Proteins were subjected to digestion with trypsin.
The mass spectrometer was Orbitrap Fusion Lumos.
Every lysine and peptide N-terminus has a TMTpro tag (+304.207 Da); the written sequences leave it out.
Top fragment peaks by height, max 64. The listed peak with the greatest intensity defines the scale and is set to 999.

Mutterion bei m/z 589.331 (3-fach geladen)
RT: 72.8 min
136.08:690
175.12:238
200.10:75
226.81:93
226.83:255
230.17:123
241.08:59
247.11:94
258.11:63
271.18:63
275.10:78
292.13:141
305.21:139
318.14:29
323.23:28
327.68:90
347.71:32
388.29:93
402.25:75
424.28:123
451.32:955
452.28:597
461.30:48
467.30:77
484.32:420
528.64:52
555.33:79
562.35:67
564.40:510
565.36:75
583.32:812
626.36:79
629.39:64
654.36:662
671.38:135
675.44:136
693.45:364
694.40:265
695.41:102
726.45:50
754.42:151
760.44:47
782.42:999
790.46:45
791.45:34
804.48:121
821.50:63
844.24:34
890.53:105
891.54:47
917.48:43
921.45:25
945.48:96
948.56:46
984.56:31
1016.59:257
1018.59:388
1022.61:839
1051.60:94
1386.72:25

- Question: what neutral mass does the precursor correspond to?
  Neutral mass: 1764.971 Da; formula: (m/z − 1.00728) × 3.

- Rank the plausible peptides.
  FMAQYQELK (prob. 0.99)

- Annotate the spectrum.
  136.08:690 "immonium Y"
175.12:238 "n/a"
200.10:75 "internal AQ"
226.81:93 "n/a"
226.83:255 "n/a"
230.17:123 "n/a"
241.08:59 "n/a"
247.11:94 "n/a"
258.11:63 "internal QE"
271.18:63 "n/a"
275.10:78 "n/a"
292.13:141 "internal QY"
305.21:139 "intact tag"
318.14:29 "n/a"
323.23:28 "n/a"
327.68:90 "n/a"
347.71:32 "n/a"
388.29:93 "n/a"
402.25:75 "y4-H2O++"
424.28:123 "a1"
451.32:955 "y1"
452.28:597 "b1"
461.30:48 "n/a"
467.30:77 "n/a"
484.32:420 "n/a"
528.64:52 "n/a"
555.33:79 "a2"
562.35:67 "n/a"
564.40:510 "y2"
565.36:75 "n/a"
583.32:812 "b2"
626.36:79 "a3"
629.39:64 "n/a"
654.36:662 "b3"
671.38:135 "n/a"
675.44:136 "y3-H2O"
693.45:364 "y3"
694.40:265 "n/a"
695.41:102 "n/a"
726.45:50 "n/a"
754.42:151 "a4"
760.44:47 "n/a"
782.42:999 "b4"
790.46:45 "n/a"
791.45:34 "n/a"
804.48:121 "y4-NH3"
821.50:63 "y4"
844.24:34 "n/a"
890.53:105 "n/a"
891.54:47 "n/a"
917.48:43 "a5"
921.45:25 "n/a"
945.48:96 "b5"
948.56:46 "n/a"
984.56:31 "y5"
1016.59:257 "n/a"
1018.59:388 "n/a"
1022.61:839 "n/a"
1051.60:94 "n/a"
1386.72:25 "n/a"

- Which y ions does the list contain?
  y1, y2, y3, y4 and y5.

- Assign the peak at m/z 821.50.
  The m/z 821.50 peak is y4, meaning the last 4 residues (QELK), charge 1+.

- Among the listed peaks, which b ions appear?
  b1, b2, b3, b4 and b5.